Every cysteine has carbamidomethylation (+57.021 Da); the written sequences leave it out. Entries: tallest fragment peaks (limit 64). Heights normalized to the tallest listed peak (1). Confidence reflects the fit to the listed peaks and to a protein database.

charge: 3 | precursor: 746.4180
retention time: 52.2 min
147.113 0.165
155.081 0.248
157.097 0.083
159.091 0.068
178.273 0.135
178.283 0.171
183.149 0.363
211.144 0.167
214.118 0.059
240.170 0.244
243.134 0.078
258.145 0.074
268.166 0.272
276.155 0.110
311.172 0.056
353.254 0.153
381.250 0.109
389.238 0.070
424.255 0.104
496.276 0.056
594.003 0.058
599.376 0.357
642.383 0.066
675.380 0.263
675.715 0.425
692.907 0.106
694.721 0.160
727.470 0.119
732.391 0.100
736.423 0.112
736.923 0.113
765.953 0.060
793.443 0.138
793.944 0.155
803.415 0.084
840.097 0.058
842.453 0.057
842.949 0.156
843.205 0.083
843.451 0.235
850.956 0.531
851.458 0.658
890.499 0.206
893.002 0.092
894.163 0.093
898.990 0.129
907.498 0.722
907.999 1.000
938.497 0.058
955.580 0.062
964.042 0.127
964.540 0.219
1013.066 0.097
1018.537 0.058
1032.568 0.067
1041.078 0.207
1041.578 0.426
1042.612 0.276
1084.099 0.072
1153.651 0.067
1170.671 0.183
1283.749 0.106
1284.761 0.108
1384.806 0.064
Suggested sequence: (carb)-IGPILDNSTLQSEVKPILEK
Confidence: 85%
Formula: C99H169N25O33; Calculated monoisotopic mass: 2236.2315 Da; Mass error: +0.3 ppm; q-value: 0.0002; Observed mass: 2236.232 Da; Residues the ladder does not order: E13-V14, P16-I17
Fragment assignments: y1 at 147.11, y2 at 276.16, y3 at 389.24, y5 at 599.38, y6 at 727.47, y8 at 955.58, y9 at 1042.61, y10 at 1170.67, y11 at 1283.75, y11(2+) at 642.38, y12 at 1384.81, y12(2+) at 692.91, y13(2+) at 736.42, y14(2+) at 793.44, y15(2+) at 850.96, y16(2+) at 907.50, y17(2+) at 964.04, y18(3+) at 675.38, y19(2+) at 1041.08, b1 at 157.10, b2 at 214.12, b3 at 311.17, b4 at 424.26, y2-H2O at 258.15, y10-NH3 at 1153.65, y16-NH3(2+) at 898.99, y19-NH3(2+) at 1032.57, internal GPI at 268.17, internal GPIL at 381.25, y18(3+) M+1 at 675.72, y13(2+) M+1 at 736.92, y14(2+) M+1 at 793.94, y15(2+) M+1 at 851.46, y16(2+) M+1 at 908.00, y17(2+) M+1 at 964.54, y19(2+) M+1 at 1041.58, y11 M+1 at 1284.76

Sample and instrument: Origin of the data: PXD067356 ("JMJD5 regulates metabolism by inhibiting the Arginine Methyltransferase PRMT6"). The study covers Homo sapiens and Mus musculus. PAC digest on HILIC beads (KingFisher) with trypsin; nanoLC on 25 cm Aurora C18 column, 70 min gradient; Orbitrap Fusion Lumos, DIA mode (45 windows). Sample details: genotype: JMJD5 wild type. Digestion enzyme: trypsin. Fragmentation by HCD; spectra measured on Orbitrap Fusion Lumos.